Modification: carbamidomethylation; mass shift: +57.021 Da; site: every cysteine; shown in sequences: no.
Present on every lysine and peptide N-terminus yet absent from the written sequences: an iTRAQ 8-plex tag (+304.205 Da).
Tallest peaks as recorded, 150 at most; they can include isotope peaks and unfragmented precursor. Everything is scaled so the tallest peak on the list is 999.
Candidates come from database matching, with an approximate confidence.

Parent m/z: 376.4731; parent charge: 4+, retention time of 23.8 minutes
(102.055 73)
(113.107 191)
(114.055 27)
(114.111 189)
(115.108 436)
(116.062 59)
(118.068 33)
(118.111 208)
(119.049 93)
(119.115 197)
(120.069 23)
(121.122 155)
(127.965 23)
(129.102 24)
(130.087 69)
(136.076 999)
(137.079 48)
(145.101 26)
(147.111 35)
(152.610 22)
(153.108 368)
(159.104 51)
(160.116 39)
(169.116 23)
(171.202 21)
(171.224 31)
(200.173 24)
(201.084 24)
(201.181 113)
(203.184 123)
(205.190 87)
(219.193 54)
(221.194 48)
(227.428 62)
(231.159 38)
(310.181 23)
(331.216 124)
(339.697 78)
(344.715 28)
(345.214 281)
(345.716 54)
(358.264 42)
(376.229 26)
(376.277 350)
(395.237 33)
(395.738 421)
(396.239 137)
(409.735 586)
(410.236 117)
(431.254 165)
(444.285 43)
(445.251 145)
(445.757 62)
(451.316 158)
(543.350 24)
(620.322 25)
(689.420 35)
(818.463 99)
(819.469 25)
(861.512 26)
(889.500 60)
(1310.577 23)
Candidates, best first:
1) RVEEAYK [98%]
Modified residues: only the fixed ones | Error: -5.4 ppm | Explained intensity: 58% | Backbone bonds with an ion: 5 of 6 | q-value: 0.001 | Order taken from the database: V2-E3
Assigned peaks:
mz,ion
102.055,Imm-E
113.107,tag reporter
114.111,tag reporter
115.108,tag reporter
118.111,tag reporter
119.115,tag reporter
121.122,tag reporter
136.076,Imm-Y
137.079,Imm-Y 13C
201.084,internal EA
231.159,b1++
345.214,b3++
345.716,b3++ 13C
409.735,b4++
410.236,b4++ 13C
445.251,b5++
445.757,b5++ 13C
451.316,y1+
543.350,b2-NH3+
689.420,b3+
818.463,b4+
819.469,b4+ 13C
889.500,b5+

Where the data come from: Species sampled: Capra hircus. Recorded for this sample: strain: Anhui white goat; material: ovary; itraq mix: prepubertal and pubertal ovaries. Peptides were generated by digestion with trypsin. Instrument for these spectra: Q Exactive HF.